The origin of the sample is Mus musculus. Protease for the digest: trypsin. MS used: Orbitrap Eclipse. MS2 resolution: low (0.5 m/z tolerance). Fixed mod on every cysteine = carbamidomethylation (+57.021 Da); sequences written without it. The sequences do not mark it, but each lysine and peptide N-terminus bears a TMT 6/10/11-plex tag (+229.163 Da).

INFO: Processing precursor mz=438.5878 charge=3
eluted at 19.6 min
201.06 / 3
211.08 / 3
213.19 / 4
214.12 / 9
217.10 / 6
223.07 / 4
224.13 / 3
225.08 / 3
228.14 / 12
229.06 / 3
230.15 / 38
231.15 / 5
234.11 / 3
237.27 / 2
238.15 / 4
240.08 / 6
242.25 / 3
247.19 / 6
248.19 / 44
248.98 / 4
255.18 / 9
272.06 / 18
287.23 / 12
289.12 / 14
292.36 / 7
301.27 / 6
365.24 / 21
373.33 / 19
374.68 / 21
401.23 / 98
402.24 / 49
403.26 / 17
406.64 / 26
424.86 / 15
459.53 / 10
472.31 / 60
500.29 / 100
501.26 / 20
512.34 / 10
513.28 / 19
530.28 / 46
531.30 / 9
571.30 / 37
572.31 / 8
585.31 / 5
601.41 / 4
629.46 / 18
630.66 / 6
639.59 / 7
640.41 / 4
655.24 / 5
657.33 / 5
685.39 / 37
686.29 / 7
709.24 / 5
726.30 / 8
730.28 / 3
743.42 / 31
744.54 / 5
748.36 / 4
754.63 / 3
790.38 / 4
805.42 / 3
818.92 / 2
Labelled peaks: 272.06 -> y2-17, 287.23 -> b1, 289.12 -> y2, 373.33 -> a2, 401.23 -> b2, 402.24 -> y3, 403.26 -> y3 M+1, 472.31 -> a3, 500.29 -> b3, 501.26 -> b3 M+1, 512.34 -> y4-18, 513.28 -> b8^2 or y4-17, 530.28 -> y4, 531.30 -> y4 M+1, 571.30 -> b4, 572.31 -> b4 M+1, 629.46 -> y5, 685.39 -> b5, 686.29 -> b5 M+1, 743.42 -> y6, 744.54 -> y6 M+1
Potential peptides:
- GNVANVQINR, 99%
Modifications: only the fixed ones
Calculated monoisotopic mass: 1312.7414 Da
Share of listed intensity explained: 65%
Bond coverage: 8 of 9
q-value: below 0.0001
From protein: Neutral ceramidase (Asah2, Q9JHE3)
Position in protein: 224-233
Organism: Mus musculus